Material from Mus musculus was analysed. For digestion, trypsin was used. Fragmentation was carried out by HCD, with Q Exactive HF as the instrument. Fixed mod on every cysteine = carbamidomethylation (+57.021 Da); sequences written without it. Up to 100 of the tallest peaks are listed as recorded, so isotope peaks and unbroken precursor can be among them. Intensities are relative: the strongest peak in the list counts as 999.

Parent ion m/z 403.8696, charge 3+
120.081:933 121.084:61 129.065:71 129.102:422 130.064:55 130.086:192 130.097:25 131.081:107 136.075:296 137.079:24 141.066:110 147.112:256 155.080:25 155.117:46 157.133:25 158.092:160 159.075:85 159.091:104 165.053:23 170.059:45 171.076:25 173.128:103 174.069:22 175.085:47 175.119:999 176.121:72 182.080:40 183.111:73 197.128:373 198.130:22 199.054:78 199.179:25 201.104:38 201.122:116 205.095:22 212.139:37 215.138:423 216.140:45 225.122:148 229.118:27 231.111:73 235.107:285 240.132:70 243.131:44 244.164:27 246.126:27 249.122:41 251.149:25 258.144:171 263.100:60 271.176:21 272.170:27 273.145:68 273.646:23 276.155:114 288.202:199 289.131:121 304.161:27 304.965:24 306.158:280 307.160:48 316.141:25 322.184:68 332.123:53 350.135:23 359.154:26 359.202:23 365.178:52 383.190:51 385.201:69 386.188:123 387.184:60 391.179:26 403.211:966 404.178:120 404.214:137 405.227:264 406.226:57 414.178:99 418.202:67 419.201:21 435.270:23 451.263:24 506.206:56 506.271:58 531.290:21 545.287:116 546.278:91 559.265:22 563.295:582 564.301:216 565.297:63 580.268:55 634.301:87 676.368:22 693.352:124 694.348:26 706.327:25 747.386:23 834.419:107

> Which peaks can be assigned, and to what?
  147.112 y1 +K
  276.155 y2 +E
  391.179 y3 +D
  506.206 y4 +D
  634.301 y5 +K
  747.386 y6 +L
  834.419 y7 +S
  229.118 b2 +LD
  129.102 y1-H2O
  130.086 y1-NH3
  258.144 y2-H2O
  201.122 a2
  332.123 internal DFS-H2O
  350.135 internal DFS
  359.154 internal KDD
  120.081 immonium F
  121.084 immonium F 13C

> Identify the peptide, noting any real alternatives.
{"LDFSLKDDEK": "99%"}

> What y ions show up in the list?
y1, y2, y3, y4, y5, y6 and y7.